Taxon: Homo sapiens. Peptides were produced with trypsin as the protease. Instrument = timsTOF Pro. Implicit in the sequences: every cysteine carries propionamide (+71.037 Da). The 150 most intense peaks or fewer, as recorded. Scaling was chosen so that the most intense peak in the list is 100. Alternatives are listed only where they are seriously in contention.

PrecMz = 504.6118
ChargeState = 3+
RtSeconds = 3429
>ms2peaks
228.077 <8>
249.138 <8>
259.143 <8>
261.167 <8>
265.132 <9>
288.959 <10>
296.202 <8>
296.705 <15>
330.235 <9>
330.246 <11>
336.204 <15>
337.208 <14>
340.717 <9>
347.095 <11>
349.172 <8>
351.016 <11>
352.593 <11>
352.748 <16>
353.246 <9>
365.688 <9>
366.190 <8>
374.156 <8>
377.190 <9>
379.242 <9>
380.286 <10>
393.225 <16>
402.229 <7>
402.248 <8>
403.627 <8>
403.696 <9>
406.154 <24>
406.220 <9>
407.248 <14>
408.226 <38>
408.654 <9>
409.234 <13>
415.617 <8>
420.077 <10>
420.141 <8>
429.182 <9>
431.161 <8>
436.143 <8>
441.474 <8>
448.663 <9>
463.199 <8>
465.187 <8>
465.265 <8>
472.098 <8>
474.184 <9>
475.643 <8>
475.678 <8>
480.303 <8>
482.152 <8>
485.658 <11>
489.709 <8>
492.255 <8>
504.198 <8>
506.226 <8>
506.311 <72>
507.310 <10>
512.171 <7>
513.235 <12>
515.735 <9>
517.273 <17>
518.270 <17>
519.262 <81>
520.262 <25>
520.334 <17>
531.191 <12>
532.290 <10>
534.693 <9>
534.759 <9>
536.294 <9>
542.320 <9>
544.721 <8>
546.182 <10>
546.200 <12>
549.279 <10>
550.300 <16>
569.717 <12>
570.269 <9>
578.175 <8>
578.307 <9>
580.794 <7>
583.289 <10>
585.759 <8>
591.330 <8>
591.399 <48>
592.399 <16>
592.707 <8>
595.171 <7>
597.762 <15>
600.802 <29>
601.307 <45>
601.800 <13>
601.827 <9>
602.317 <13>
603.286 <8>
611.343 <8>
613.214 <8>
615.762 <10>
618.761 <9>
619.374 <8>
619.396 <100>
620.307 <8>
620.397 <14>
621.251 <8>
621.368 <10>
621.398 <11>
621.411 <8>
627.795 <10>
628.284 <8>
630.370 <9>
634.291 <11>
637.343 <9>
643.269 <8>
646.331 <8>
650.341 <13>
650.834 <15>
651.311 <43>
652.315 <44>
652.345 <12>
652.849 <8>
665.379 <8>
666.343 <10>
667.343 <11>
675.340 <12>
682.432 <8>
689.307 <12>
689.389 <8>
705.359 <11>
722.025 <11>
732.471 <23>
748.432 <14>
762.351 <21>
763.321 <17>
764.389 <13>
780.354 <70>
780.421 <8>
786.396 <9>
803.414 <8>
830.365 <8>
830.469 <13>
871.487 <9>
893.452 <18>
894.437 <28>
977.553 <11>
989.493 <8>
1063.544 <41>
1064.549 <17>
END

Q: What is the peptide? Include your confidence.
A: {"LVVHGLLEDQFGGK": "99%"}

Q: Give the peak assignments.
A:
int VVH: 336.204
int VVHG: 393.225
y4: 408.226
b5: 506.311
y5-NH3: 519.262
y5-NH3 M+1: 520.262
a6: 591.399
a6 M+1: 592.399
y11^2: 600.802
b6: 619.396
b6 M+1: 620.397
b6 M+2: 621.398
y6-NH3: 634.291
y12^2: 650.341
y6: 651.311
b7: 732.471
y7-H2O: 762.351
y7-NH3: 763.321
y7: 780.354
y9-NH3: 989.493
y10: 1063.544
y10 M+1: 1064.549

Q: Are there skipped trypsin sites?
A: Count: 0.

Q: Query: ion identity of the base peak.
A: The m/z 619.396 peak is b6, meaning the first 6 residues (LVVHGL), charge 1+.